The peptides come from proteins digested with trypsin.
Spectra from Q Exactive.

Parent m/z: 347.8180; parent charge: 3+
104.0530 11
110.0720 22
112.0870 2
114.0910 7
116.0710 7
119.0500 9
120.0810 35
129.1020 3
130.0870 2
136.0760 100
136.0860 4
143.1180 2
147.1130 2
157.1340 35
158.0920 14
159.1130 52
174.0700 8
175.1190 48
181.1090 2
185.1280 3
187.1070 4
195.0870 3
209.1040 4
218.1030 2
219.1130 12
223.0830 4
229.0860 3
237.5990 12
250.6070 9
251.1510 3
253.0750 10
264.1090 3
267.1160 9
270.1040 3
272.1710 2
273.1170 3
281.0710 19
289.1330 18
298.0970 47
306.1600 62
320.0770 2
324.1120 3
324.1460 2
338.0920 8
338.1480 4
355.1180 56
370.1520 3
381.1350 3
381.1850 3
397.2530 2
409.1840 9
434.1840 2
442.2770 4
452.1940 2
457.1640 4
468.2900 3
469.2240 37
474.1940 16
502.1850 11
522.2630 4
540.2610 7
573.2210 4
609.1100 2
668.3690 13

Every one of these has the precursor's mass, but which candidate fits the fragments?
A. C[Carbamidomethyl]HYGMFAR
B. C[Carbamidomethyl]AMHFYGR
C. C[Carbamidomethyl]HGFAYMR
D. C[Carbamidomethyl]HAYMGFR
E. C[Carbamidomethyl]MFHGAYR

Option C, C[Carbamidomethyl]HGFAYMR. b and y ions matched in the spectrum: 2 for A, 1 for B, 8 for C, 2 for D and 1 for E.

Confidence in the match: 99%
Peaks accounted for:
104.0530 immonium M
110.0720 immonium H
112.0870 immonium R-NH3
120.0810 immonium F
136.0760 immonium Y
158.0920 y1-NH3
175.1190 y1
195.0870 internal HG
219.1130 internal FA
270.1040 a2
289.1330 y2-NH3
298.0970 b2
306.1600 y2
355.1180 b3
452.1940 y3-NH3
469.2240 y3
474.1940 a4
502.1850 b4
540.2610 y4
573.2210 b5